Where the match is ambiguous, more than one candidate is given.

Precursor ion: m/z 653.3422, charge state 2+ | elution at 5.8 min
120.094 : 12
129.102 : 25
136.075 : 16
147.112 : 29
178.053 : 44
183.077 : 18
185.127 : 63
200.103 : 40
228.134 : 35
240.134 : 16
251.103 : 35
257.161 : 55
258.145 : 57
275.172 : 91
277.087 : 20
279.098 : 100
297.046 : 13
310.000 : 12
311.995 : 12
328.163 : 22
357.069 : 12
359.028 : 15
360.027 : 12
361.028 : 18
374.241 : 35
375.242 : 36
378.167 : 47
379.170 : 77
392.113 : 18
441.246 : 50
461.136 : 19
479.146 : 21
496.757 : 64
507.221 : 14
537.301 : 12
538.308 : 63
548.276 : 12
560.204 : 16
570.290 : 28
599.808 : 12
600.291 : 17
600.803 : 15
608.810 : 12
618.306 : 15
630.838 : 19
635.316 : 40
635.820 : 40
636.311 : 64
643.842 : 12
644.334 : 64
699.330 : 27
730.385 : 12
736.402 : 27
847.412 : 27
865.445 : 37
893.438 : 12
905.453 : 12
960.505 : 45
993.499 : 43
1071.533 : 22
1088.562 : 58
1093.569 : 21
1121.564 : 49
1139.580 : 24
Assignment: AQQLR[Label:13C(6)15N(4)]EEQQR[Label:13C(6)15N(4)] (99%)
Mods: a heavy SILAC label on R5 and a heavy SILAC label on R10
Error: -0.1 ppm
Intensity explained: 31%
Bond coverage: 8 of 9
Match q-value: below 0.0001
Source protein: Plectin (PLEC, Q15149)
Location: 2664-2673
Precursor neutral mass: 1304.670 Da
Labelled peaks:
  644.334 prec-H2O++
  185.127 y1
  1088.562 y8-H2O
  441.246 b4
  1121.564 b9
  960.505 y7-H2O
  993.499 b8
  200.103 b2
  865.445 b7
  570.290 y4
  736.402 b6
  699.330 y5
  328.163 b3
  1093.569 a9
  183.077 b2-NH3
  537.301 internal QLR[Label:13C(6)15N(4)]E
  608.810 y9-H2O++

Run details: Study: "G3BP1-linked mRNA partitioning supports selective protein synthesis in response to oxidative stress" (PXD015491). The specimen is from Homo sapiens. The sample: strain: PC-3; material: cells; extract: streptavidin pull-down of APEX-biotinylated proteins; silac mix: light empty-vector APEX control and heavy APEX-G3BP1. Protease used: trypsin. Instrument used: Orbitrap Fusion Lumos. Fragmentation used: HCD.